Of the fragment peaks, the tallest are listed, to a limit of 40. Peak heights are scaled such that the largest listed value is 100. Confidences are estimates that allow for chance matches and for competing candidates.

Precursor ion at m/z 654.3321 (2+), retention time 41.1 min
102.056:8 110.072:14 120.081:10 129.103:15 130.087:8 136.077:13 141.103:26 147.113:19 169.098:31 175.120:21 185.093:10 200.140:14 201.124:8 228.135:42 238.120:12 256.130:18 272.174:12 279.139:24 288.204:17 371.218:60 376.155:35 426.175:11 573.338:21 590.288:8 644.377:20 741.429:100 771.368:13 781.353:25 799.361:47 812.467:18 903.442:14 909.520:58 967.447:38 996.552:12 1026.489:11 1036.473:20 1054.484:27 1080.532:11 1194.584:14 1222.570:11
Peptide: INLSDM(ox)QTEIK (strong, 90%)
Formula: C54H94N14O21S
Share of listed intensity explained: 20%
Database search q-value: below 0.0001
Protein match: Vesicle-trafficking protein SEC22a (SEC22A, Q96IW7)
Protein's organism: Homo sapiens
Residues whose order the peaks leave open: S4-I10
Fragment annotation:
147.113 → y1+
967.447 → y8+
1080.532 → y9+
1194.584 → y10+
228.135 → b2+
129.103 → y1-H2O+
130.087 → y1-NH3+
903.442 → y8-CH4SO+
200.140 → a2+
102.056 → Imm-E
Further peaks fit a co-eluting peptide: EESREPAPASPAPAGVEIR, charge 3, m/z 655.00; its peaks: y1+ 175.120, y2+ 288.204, y5+ 573.338, y6+ 644.377, y7+ 741.429, b7+ 799.361, y8+ 812.467, y9+ 909.520, y10+ 996.552, b10+ 1054.484, b12+ 1222.570

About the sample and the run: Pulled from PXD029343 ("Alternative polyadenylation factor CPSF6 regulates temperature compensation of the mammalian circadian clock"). The sample derives from Homo sapiens. Sample details: strain: U-2 OS; material: cells. Protein digestion was performed with trypsin. Fragment spectra were generated by HCD and measured on Q Exactive HF.